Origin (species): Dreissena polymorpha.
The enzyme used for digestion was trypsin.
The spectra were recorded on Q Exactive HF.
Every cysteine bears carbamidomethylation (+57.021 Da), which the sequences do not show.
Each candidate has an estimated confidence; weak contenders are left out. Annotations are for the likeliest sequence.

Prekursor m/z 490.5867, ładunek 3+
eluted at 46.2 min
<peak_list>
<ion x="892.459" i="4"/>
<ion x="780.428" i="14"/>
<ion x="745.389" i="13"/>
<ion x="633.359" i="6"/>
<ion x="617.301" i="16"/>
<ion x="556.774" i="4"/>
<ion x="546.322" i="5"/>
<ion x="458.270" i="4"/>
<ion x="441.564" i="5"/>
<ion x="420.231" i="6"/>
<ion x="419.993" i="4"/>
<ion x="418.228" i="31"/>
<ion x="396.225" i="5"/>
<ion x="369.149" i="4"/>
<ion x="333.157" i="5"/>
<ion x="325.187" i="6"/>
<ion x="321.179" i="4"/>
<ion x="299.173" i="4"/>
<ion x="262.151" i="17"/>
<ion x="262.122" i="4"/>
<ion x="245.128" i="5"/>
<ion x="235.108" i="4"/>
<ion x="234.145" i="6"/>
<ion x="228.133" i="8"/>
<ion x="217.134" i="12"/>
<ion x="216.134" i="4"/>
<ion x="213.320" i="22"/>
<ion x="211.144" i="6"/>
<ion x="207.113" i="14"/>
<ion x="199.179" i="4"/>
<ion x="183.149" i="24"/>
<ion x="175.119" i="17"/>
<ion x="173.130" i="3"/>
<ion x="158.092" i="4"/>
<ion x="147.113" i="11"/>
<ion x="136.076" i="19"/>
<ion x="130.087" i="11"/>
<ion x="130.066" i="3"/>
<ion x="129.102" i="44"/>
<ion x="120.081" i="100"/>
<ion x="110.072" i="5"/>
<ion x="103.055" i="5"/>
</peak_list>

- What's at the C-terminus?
  Lysine (K)

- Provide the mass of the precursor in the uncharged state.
  1468.738 Da, from (m/z − 1.00728) × 3.

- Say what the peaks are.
  147.113 y1 | 234.145 y2 | 321.179 y3 | 418.228 y4 | 546.322 y5 | 633.359 y6 | 780.428 y7 | 556.774 y10^2+ | 441.564 y12^3+ | 245.128 b2 | 129.102 y1-H2O | 130.087 y1-NH3 | 216.134 y2-H2O | 217.134 a2 | 183.149 PL-CO internal | 207.113 FS-CO internal | 211.144 PL internal | 228.133 LN internal | 235.108 FS internal | 299.173 LNA internal | 325.187 PLN internal | 396.225 PLNA internal | 120.081 Imm-F

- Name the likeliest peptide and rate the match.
  FPLNAM[Oxidation]FSKPSSK
Assignment confidence: 0.99
Runners-up: none close